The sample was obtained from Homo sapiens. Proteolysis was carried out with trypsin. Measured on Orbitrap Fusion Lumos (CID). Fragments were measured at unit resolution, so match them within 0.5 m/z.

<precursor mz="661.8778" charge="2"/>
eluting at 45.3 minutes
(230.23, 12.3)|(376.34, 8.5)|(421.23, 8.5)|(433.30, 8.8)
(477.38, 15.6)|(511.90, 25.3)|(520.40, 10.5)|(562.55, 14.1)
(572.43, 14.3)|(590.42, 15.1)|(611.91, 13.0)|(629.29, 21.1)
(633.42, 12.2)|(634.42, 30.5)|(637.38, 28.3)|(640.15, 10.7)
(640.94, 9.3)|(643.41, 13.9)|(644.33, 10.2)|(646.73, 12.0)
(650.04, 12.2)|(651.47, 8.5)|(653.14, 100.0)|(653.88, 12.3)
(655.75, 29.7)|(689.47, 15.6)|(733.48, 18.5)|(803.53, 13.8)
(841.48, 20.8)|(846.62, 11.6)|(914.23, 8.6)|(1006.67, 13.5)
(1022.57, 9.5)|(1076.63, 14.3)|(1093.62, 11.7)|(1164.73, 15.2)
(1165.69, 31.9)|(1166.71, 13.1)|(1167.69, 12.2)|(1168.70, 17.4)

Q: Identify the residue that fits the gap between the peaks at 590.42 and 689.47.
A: The spacing of 99.05 matches valine (V), whose residue mass is 99.07.

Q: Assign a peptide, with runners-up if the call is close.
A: (tmt)-SC(cam)LVNSGK(tmt)
Certainty: secure, 99%
Other possibilities: n/a

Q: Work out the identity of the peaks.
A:
376.34,y1
433.30,y2
477.38,b2
520.40,y3
562.55,a3
572.43,b3-H2O
590.42,b3
634.42,y4
653.14,parent-H2O^2
689.47,b4
733.48,y5
803.53,b5
846.62,y6
1006.67,y7

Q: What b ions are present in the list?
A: b2, b3, b4 and b5.

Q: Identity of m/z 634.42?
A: m/z 634.42 corresponds to y4, i.e. the last 4 residues (NSGK), charge 1+.